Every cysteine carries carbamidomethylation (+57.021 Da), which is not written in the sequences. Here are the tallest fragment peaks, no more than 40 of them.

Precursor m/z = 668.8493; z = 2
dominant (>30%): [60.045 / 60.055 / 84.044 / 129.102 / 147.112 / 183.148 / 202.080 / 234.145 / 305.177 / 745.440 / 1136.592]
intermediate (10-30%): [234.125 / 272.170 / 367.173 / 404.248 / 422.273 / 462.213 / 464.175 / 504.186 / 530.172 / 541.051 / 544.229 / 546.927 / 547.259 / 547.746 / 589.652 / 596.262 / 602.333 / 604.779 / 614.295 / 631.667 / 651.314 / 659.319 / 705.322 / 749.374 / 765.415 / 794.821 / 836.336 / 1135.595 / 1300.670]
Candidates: {"SNFDQLVEVASK": "90%"}
Modified residues: none
Chemical formula: C58H93N15O21
Calculated monoisotopic mass: 1335.6670 Da
Explained intensity: 48%
Cleavages seen: 8 of 11
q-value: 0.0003
Observed mass: 1335.684 Da
Annotated peaks: 202.080 = b2 | 305.177 = y3 | 745.440 = y7 | 60.045 = a1 | 129.102 = y1-18 | 234.145 = y2 | 84.044 = immonium E-18 | 147.112 = y1 | 1136.592 = y10 13C | 404.248 = y4 | 464.175 = b4 | 1135.595 = y10 | 705.322 = b6

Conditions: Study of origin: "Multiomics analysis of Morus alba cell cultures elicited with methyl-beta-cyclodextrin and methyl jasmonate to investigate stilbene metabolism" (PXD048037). Species of origin: Morus alba. Sample conditions: material: suspension culture cells; extract: total protein, phenol extraction, tryptic digest; treatment: control (unelicited); time: 72 h. The sample was digested using trypsin. Run on 6550 iFunnel Q-TOF LC/MS, fragmented with CID.